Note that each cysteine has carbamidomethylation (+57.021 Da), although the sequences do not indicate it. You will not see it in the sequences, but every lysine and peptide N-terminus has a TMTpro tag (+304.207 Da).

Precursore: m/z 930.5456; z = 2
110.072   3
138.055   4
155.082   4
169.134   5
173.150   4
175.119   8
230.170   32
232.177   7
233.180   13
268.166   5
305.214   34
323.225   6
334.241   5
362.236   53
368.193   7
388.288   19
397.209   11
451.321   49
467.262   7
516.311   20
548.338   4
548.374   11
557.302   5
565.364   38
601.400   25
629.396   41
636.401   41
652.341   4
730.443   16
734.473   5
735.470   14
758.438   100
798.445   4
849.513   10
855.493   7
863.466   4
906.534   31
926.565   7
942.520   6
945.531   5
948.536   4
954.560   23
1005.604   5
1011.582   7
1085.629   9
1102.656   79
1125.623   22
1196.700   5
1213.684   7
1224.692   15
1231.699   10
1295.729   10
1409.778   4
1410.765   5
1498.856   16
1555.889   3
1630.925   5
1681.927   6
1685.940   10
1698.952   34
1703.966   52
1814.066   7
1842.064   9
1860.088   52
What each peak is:
451.321: y1
565.364: y2
636.401: y3
735.470: y4
849.513: y5
906.534: y6
1005.604: y7
1102.656: y8
1231.699: y9
1498.856: y12
362.236: b1
516.311: b3
629.396: b4
758.438: b5
855.493: b6
954.560: b7
1011.582: b8
1125.623: b9
1224.692: b10
1295.729: b11
1409.778: b12
548.338: y2-NH3
1085.629: y8-NH3
1213.684: y9-H2O
334.241: a1
601.400: a4
730.443: a5
926.565: a7
1196.700: a10
1860.088: parent
155.082: int(PG)
268.166: int(PGL)
368.193: int(PVGN)
397.209: int(PGLE)
467.262: int(PVGNV)
305.214: tag ion
Best candidate: GPGLEPVGNVANK (very strong)
Modified residues: only the fixed ones | Formula: C70[13C]14H140N18[15N]4O24 | Bond coverage: 11 of 12 | Source protein: Filamin-C (FLNC, Q14315) | Measured neutral mass: 1859.077 Da

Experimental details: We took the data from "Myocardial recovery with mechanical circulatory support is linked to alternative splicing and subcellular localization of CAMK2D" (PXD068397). The sample is from Homo sapiens. Digestion of the proteins employed trypsin. MS used: Q Exactive HF-X. Charge deconvolution was applied to those fragments whose charge was readable.